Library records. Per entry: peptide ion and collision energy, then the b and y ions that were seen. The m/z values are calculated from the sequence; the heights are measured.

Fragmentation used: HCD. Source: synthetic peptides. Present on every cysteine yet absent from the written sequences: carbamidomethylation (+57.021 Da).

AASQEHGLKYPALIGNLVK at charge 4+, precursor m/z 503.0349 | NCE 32
143.081	59	b2+
147.113	41	y1+
230.114	4	b3+
246.181	19	y2+
322.211	10	y6++
341.151	5	b7++
359.265	6	y3+
462.797	72	y9++
473.308	8	y4+
530.330	100	y5+
543.272	14	b10++
544.329	12	y10++
591.799	8	b11++
623.019	45	y17+++
627.317	25	b12++
643.414	83	y6+
646.698	19	y18+++
683.859	18	b13++
756.498	47	y7+
761.959	13	y14++
794.379	13	b8+
826.480	9	y15++
827.535	28	y8+
882.476	5	b17++
922.474	5	b9+
924.588	56	y9+
1087.651	6	y10+

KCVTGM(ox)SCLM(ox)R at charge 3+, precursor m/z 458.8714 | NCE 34
175.119	26	y1+
218.123	5	y3++
245.128	1	b4++
273.639	1	b5++
289.133	9	b2+
298.138	10	y4++
322.154	37	y2+
341.654	8	y5++
347.157	14	b6++
388.201	15	b3+
390.673	6	b7++
415.172	3	y6++
435.238	65	y3+
443.683	1	y7++
489.249	7	b4+
494.206	2	y8++
546.270	100	b5+
595.269	30	y4+
682.301	42	y5+
693.306	12	b6+
780.338	4	b7+
829.336	1	y6+
886.358	1	y7+
940.369	1	b8+
987.406	1	y8+

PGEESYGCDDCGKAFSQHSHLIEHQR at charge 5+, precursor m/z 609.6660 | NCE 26
155.081	8	b2+
175.119	4	y1+
220.622	3	y3++
284.124	18	b3+
303.178	5	y2+
341.685	3	y5++
386.204	3	y9+++
398.227	3	y6++
413.167	23	b4+
440.236	11	y3+
466.757	4	y7++
500.199	55	b5+
506.924	2	y12+++
510.273	10	y8++
530.603	2	y13+++
569.279	19	y4+
573.301	10	y14+++
578.802	14	y9++
645.652	19	y16+++
663.262	10	b6+
682.363	8	y5+
683.994	22	y17+++
686.347	13	y11++
720.284	8	b7+
722.336	61	y18+++
750.625	4	b20+++
759.882	4	y12++
775.680	40	y19+++
788.320	8	b21+++
794.687	100	y20+++
849.041	11	y21+++
878.052	6	y22+++

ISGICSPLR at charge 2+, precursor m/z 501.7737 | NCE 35
175.119	9	y1+
201.123	15	b2+
258.145	11	b3+
316.663	5	y5++
371.229	1	b4+
373.205	2	y6++
385.256	11	y3+
445.232	1	y8++
472.288	22	y4+
632.318	81	y5+
745.403	8	y6+
802.424	71	y7+
889.456	100	y8+